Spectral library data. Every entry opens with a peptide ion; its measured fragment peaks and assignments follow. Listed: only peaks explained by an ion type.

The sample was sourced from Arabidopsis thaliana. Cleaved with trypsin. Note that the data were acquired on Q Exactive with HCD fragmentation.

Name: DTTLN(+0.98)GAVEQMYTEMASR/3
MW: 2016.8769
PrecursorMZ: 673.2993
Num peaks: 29
175.119 16 y1
189.087 15 a2
199.072 13 b2-H2O
217.082 12 b2
240.098 9 internal EQ-H2O
244.093 16 internal N(+0.98)GA
258.109 9 internal EQ
262.151 19 y2
300.119 48 b3-H2O
318.130 13 b3
333.189 16 y3
343.161 15 internal N(+0.98)GAV
413.202 18 b4-H2O
431.214 8 b4
464.228 33 y4
549.739 7 y9-H2O(2+)
593.271 45 y5
656.290 9 b7-H2O
694.319 100 y6
755.359 8 b8-H2O
773.368 9 b8
850.885 9 y15(2+)
857.383 100 y7
901.411 8 y16(2+)
988.424 43 y8
1030.462 15 b10
1116.481 17 y9
1161.513 7 b11
1245.528 21 y10
Chance of being right: 95%

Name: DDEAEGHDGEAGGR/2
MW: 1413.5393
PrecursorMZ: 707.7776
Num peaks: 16
231.061 50 b2
360.103 61 b3
360.199 33 y4
399.678 49 y8(2+)
431.142 23 b4
528.229 43 y11(2+)
546.262 63 y6
592.749 70 y12(2+)
650.261 36 y13(2+)
661.289 67 y7
698.775 42 precursor-H2O(2+)
699.264 39 precursor-NH3(2+)
798.349 44 y8
855.367 100 y9
984.413 67 y10
1108.372 23 b11-H2O
Chance of being right: 99%

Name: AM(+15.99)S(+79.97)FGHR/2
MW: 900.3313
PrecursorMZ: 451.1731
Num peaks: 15
110.071 5 immonium H
155.081 12 b2-CH4SO
175.119 14 y1
219.080 14 b2
288.101 5 b3-H3PO4
293.148 35 y5-H3PO4(2+)
312.178 5 y2
366.666 30 y6-H3PO4(2+)
369.200 16 y3
402.185 100 precursor-H3PO4(2+)
415.654 8 y6(2+)
419.174 23 precursor-CH4SO(2+)
516.268 16 y4
585.289 36 y5-H3PO4
683.266 14 y5
Chance of being right: 99%

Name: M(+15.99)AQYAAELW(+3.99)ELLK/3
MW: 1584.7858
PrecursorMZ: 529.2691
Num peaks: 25
191.085 9 a2
201.087 21 internal AE
219.080 15 b2
243.135 7 internal EL
260.197 20 y2
320.125 11 internal W(+3.99)E
347.139 41 b3
373.281 29 y3
403.246 12 y6(2+)
433.209 20 internal ELW(+3.99)
446.205 10 b4-CH4SO
482.208 12 a4
502.325 38 y4
510.202 52 b4
517.240 13 b5-CH4SO
546.295 9 internal LW(+3.99)EL
581.239 47 b5
652.276 41 b6
675.370 24 y5-NH3
692.397 100 y5
781.317 40 b7
805.483 68 y6
916.517 14 y7-H2O
934.522 38 y7
1005.567 20 y8
Chance of being right: 90%

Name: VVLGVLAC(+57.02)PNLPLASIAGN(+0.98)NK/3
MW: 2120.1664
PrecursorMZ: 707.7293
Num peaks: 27
171.149 29 a2
183.149 14 internal LP-CO
199.144 33 b2
211.144 11 internal LP
212.103 15 internal PN
230.078 9 internal N(+0.98)N
261.156 28 y2
282.182 8 internal PLA
325.187 8 internal PNL
369.250 15 b4
376.182 8 y3
433.204 14 y4
468.318 22 b5
493.269 49 y10(2+)
504.241 25 y5
581.403 12 b6
617.321 9 y6
652.439 13 b7
655.361 12 y13(2+)
704.358 24 y7
775.394 28 y8
812.469 19 b8
888.485 10 y9
985.532 100 y10
1023.566 17 b10
1136.650 22 b11
1309.708 14 y13
Chance of being right: 95%

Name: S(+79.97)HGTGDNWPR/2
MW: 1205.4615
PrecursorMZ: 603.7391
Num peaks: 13
175.119 5 y1
207.088 3 b2-H3PO4
255.145 3 y2-NH3
264.110 7 b3-H3PO4
272.172 38 y2
305.063 3 b2
520.236 3 y9(2+)
554.749 100 precursor-H3PO4(2+)
572.295 7 y4
594.732 4 precursor-H2O(2+)
744.340 3 y6
845.394 9 y7
902.412 12 y8
Chance of being right: 99%